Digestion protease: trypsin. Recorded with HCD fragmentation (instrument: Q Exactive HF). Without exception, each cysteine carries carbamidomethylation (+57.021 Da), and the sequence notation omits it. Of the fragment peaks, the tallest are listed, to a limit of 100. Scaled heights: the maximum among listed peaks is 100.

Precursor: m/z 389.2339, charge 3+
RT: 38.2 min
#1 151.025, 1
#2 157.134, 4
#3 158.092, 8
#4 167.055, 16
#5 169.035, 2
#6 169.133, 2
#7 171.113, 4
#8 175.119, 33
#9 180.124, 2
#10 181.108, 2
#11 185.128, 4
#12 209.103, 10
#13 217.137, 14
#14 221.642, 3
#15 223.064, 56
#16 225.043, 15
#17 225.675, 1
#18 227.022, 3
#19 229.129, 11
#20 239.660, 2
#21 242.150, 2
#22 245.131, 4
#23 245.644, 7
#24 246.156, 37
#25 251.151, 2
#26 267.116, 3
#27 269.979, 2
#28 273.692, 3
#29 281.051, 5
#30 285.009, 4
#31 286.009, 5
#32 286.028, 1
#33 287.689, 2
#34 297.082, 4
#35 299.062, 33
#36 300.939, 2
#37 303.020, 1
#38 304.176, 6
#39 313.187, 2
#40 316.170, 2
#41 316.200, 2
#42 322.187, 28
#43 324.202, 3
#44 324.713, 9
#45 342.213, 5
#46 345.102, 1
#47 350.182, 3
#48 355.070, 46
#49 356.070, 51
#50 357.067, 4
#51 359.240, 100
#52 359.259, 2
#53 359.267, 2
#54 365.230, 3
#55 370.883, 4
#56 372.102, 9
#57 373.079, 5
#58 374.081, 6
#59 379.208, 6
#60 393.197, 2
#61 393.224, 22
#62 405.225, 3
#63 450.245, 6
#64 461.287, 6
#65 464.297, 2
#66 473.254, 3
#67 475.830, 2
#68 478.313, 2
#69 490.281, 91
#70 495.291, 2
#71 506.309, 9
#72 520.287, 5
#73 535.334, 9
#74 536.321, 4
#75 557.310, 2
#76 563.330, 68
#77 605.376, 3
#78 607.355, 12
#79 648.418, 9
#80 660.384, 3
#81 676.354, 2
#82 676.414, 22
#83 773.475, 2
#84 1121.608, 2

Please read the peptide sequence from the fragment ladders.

The precursor's neutral mass is 1164.680 Da, given m/z 389.2339 and charge 3+.

The y-ion series, read from the C-terminus, with a start of 19.018 (water plus a proton):
y1 175.119: +156.101 = R
y2 246.156: +71.037 = A
y3 359.240: +113.084 = L/I
y4 490.281: +131.041 = M
y6 660.384: +170.103 = a gap, perhaps A + V, or G + L/I
y7 773.475: +113.091 = L/I
The gap from the last y ion to the whole peptide (MH+) is 392.21, which corresponds to a gap (residues unknown)

b ladder, starting at 1.007 for a proton, read from the N-terminus:
b2 185.128: +184.121 = a gap, perhaps A + L/I
b3 322.187: +137.059 = H
b4 393.224: +71.037 = A
b5 506.309: +113.085 = L/I
b6 563.330: +57.021 = G
b7 676.414: +113.084 = L/I

Combined: [gap 184.121]HALGLMLAR. These steps give only the mass of each gap. Mass does not tell L from I, so L stands for either.

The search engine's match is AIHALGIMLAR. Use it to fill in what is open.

- AI: calculated 184.121, observed 184.121
The whole peptide comes to 1164.680 Da, against 1164.680 measured.

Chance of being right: 0.99
Interpreted peaks: a2 (157.134), y1-NH3 (158.092), internal-LG (171.113), y1 (175.119), y3++ (180.124), internal-HA-CO (181.108), b2 (185.128), internal-HA (209.103), internal-IM-CO (217.137), y2-NH3 (229.129), internal-ALG (242.150), internal-IM (245.131), y4++ (245.644), y2 (246.156), internal-IH (251.151), b3-H2O (304.176), internal-MLA (316.170), b3 (322.187), y3-NH3 (342.213), y3 (359.240), a4 (365.230), internal-HALG (379.208), b4 (393.224), y4-NH3 (473.254), a5 (478.313), y4 (490.281), b5 (506.309), a6 (535.334), b6 (563.330), a7 (648.418), y6 (660.384), b7 (676.414), y7 (773.475)